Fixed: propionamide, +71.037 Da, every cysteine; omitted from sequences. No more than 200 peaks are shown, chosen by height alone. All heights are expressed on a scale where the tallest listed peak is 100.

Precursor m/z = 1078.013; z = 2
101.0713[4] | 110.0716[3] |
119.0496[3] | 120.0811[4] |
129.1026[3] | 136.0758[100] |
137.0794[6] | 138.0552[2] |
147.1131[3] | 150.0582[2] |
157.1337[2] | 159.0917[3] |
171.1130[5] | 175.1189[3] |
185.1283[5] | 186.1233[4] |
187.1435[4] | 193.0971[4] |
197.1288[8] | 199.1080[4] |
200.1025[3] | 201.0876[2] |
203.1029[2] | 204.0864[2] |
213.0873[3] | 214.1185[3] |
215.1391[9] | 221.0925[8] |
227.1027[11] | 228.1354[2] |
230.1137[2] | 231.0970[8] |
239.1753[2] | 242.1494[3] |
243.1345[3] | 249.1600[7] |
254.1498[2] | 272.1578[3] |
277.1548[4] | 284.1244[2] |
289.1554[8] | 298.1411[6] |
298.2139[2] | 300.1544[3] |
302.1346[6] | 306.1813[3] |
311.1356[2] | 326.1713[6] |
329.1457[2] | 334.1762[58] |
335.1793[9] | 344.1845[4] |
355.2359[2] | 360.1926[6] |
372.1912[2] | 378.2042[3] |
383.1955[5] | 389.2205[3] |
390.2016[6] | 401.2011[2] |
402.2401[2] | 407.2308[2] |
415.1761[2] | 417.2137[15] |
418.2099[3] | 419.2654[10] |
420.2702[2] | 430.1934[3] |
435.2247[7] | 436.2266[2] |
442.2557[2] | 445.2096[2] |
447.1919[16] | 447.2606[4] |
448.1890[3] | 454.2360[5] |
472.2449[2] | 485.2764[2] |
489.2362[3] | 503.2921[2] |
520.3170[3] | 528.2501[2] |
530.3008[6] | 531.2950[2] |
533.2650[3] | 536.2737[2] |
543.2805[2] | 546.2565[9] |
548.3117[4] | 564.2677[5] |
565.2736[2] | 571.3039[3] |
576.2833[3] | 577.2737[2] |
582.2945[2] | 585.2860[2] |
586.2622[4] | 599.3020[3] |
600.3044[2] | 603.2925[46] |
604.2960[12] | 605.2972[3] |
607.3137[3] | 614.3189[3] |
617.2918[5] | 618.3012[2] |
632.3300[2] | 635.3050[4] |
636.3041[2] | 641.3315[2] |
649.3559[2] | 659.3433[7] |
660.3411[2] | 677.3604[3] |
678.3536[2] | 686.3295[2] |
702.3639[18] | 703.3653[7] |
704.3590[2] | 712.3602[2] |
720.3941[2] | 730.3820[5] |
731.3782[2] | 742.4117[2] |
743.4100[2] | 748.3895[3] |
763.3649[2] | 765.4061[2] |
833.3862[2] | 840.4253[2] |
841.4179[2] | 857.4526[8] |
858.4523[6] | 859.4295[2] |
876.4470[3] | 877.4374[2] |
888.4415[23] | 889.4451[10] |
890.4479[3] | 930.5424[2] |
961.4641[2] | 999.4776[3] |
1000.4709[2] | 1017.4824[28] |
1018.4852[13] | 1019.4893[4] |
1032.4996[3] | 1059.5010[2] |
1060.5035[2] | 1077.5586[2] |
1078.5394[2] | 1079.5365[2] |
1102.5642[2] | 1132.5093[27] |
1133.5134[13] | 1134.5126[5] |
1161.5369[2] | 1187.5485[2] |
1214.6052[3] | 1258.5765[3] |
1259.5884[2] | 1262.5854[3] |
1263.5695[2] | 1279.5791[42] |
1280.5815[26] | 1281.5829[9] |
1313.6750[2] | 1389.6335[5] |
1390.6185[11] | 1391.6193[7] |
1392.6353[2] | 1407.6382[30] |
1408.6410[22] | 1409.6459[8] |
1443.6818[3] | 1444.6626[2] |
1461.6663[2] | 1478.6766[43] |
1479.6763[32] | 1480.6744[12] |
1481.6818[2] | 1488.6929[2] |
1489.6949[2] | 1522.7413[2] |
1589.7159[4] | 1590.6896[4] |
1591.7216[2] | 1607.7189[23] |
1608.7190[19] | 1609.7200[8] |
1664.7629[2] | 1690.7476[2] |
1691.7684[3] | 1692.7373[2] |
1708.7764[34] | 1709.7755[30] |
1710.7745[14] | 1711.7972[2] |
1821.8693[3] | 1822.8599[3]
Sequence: LGYLTEAQFDEWVRPEAM
ID confidence: 99%
Theoretical neutral mass: 2154.0092 Da
Matched intensity: 77%
Bonds covered: 14 of 17
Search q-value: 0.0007
Peptide ends: one end was not made by the enzyme
Order not fixed by the main ion series: L1-G2, P15-A17
Annotation: 101.0713 (imm(Q)); 120.0811 (imm(F)); 136.0758 (imm(Y)); 137.0794 (imm(Y) isotope); 150.0582 (y1); 159.0917 (imm(W)); 171.1130 (b2); 187.1435 (int. LT-CO); 193.0971 (int. GY-CO); 197.1288 (int. LT-H2O); 199.1080 (int. PE-CO); 200.1025 (int. AQ); 201.0876 (int. EA); 203.1029 (int. TE-CO); 213.0873 (int. TE-H2O); 215.1391 (int. LT); 221.0925 (int. GY); 227.1027 (int. PE); 231.0970 (int. TE); 249.1600 (int. YL-CO); 277.1548 (int. YL); 284.1244 (int. TEA-H2O); 298.1411 (int. PEA); 302.1346 (int. TEA); 306.1813 (a3); 311.1356 (int. EAQ-H2O); 326.1713 (int. LTE-H2O); 329.1457 (int. EAQ); 334.1762 (b3); 335.1793 (b3 isotope); 344.1845 (int. LTE); 360.1926 (int. YLT-H2O); 378.2042 (int. YLT); 419.2654 (a4); 420.2702 (a4 isotope); 430.1934 (int. TEAQ); 435.2247 (int. GYLT); 436.2266 (int. GYLT isotope); 442.2557 (int. WVR); 447.1919 (y4); 447.2606 (b4); 520.3170 (a5); 530.3008 (b5-H2O); 548.3117 (b5); 571.3039 (int. EWVR); 585.2860 (y5-H2O); 586.2622 (y5-NH3); 603.2925 (y5); 604.2960 (y5 isotope); 605.2972 (y5 2nd isotope); 659.3433 (b6-H2O); 660.3411 (b6-H2O isotope); 702.3639 (y6); 703.3653 (y6 isotope); 720.3941 (a7); 730.3820 (b7-H2O); 748.3895 (b7); 876.4470 (b8); 888.4415 (y7); 889.4451 (y7 isotope); 890.4479 (y7 2nd isotope); 999.4776 (y8-H2O); 1017.4824 (y8); 1018.4852 (y8 isotope); 1019.4893 (y8 2nd isotope); 1132.5093 (y9); 1133.5134 (y9 isotope); 1134.5126 (y9 2nd isotope); 1279.5791 (y10); 1280.5815 (y10 isotope); 1281.5829 (y10 2nd isotope); 1389.6335 (y11-H2O); 1390.6185 (y11-NH3); 1391.6193 (y11-NH3 isotope); 1407.6382 (y11); 1408.6410 (y11 isotope); 1409.6459 (y11 2nd isotope); 1478.6766 (y12); 1479.6763 (y12 isotope); 1480.6744 (y12 2nd isotope); 1481.6818 (y12 3rd isotope); 1589.7159 (y13-H2O); 1590.6896 (y13-NH3); 1607.7189 (y13); 1608.7190 (y13 isotope); 1609.7200 (y13 2nd isotope); 1690.7476 (y14-H2O); 1708.7764 (y14); 1709.7755 (y14 isotope); 1710.7745 (y14 2nd isotope)

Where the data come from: For digestion, trypsin was used. The instrument used was Q Exactive.